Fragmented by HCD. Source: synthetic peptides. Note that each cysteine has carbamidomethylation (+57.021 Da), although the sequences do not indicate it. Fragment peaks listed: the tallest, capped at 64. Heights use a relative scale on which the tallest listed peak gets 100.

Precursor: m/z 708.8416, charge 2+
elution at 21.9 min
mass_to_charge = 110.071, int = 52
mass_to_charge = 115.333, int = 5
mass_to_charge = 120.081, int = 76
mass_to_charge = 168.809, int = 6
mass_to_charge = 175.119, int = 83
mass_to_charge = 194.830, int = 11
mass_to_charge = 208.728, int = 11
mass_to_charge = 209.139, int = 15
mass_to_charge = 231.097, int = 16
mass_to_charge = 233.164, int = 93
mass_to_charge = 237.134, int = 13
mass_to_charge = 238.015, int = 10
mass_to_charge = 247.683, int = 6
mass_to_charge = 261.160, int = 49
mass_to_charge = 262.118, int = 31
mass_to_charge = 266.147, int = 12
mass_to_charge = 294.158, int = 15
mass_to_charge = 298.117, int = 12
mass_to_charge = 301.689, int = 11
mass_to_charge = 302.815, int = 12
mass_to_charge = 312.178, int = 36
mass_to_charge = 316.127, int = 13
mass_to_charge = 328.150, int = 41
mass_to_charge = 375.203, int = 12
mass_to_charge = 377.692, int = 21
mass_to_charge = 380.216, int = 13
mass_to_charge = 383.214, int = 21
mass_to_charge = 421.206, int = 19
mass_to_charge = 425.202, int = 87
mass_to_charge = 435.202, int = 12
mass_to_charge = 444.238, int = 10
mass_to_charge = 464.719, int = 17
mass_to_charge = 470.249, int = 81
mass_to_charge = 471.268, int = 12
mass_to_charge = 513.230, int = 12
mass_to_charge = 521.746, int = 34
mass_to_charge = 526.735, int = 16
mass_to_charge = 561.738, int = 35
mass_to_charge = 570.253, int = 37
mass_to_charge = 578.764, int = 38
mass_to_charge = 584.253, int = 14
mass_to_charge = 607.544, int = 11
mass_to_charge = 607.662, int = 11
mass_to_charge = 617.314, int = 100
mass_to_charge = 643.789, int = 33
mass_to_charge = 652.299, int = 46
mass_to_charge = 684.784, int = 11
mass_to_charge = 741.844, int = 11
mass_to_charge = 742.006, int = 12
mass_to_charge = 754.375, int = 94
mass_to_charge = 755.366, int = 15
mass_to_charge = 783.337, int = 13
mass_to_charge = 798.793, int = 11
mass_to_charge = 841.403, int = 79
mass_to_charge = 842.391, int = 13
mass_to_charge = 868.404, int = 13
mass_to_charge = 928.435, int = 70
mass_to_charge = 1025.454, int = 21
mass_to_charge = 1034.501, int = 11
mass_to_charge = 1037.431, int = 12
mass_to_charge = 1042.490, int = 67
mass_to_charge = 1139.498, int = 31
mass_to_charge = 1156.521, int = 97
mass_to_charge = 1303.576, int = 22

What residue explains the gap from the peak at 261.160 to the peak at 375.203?
It works out to 114.043, which fits asparagine (N) (residue mass 114.043).

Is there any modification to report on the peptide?
Negative.

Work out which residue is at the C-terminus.
Arginine [R].

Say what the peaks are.
175.119 -> y1 +R; 312.178 -> y2 +H; 383.214 -> y3 +A; 470.249 -> y4 +S; 617.314 -> y5 +F; 754.375 -> y6 +H; 377.692 -> y6++; 841.403 -> y7 +S; 421.206 -> y7++; 928.435 -> y8 +S; 464.719 -> y8++; 1042.490 -> y9 +N; 521.746 -> y9++; 1156.521 -> y10 +N; 578.764 -> y10++; 1303.576 -> y11 +F; 652.299 -> y11++; 261.160 -> b2 +IF; 375.203 -> b3 +N; 1025.454 -> y9-NH3; 513.230 -> y9-NH3++; 1139.498 -> y10-NH3; 570.253 -> y10-NH3++; 643.789 -> y11-NH3++; 783.337 -> b7-NH3; 233.164 -> a2; 262.118 -> internal FN; 298.117 -> internal NNS-H2O; 316.127 -> internal NNS; 110.071 -> imm. H; 120.081 -> imm. F

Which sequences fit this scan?
IFNNSSHFSAHR [99%]

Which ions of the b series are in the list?
b2 and b3.

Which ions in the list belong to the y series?
y1, y2, y3, y4, y5, y6, y7, y8, y9, y10 and y11.

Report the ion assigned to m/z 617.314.
The peak at m/z 617.314 is the ion y5, which here means the last 5 residues (FSAHR), charge 1+.

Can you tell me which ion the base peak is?
The identity of the m/z 617.314 peak is y5: the last 5 residues (FSAHR), charge 1+.